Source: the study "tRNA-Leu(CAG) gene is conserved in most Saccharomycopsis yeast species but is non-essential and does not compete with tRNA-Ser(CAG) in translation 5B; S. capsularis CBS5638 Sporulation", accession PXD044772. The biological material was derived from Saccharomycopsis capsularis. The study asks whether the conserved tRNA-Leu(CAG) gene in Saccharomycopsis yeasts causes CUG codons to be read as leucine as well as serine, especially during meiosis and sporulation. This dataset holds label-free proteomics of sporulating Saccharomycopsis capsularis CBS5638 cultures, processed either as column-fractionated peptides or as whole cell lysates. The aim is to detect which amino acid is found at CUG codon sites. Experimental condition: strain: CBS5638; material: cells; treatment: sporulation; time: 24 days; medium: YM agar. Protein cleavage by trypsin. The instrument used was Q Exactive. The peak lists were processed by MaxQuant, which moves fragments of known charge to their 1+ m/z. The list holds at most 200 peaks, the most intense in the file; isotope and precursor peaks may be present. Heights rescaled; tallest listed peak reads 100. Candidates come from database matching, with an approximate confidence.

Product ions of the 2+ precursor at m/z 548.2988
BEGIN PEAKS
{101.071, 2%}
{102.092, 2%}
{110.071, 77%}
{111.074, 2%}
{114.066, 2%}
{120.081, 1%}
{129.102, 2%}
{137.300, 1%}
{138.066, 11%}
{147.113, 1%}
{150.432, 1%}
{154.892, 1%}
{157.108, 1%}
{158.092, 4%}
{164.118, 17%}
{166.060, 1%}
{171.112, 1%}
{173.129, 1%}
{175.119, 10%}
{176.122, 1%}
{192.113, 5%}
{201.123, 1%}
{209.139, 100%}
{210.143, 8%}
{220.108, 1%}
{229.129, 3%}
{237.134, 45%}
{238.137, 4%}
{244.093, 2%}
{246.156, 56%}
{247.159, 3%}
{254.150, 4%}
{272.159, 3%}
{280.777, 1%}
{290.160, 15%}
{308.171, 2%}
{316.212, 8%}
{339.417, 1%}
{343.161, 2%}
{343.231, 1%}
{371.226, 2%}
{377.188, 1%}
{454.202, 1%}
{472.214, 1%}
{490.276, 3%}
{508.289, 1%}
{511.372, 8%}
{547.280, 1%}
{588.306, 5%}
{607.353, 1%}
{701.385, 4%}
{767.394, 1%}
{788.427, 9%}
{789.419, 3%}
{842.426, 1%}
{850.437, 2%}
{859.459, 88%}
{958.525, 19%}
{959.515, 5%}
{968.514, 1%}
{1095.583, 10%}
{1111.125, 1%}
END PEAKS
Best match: VHASIGGTPTR 0.65 or HVASIGGTPTR 0.30
The peaks leave doubt about the order of one residue pair.
Ion assignments (best match): 209.139: a2, 859.459: y9, 110.071: imm(H), 237.134: b2, 290.160: b3-H2O, 175.119: y1, 1095.583: precursor, 788.427: y8, 210.143: a2 isotope, 588.306: y6, 238.137: b2 isotope, 254.150: int ASI-H2O, 701.385: y7, 158.092: y1-NH3, 272.159: int ASI, 490.276: b5-H2O, 308.171: b3, 111.074: imm(H) isotope, 173.129: int SI-CO, 176.122: y1 isotope, 842.426: y9-NH3, 377.188: b4-H2O, 201.123: int SI, 508.289: b5, 157.108: y1-H2O, 171.112: int IG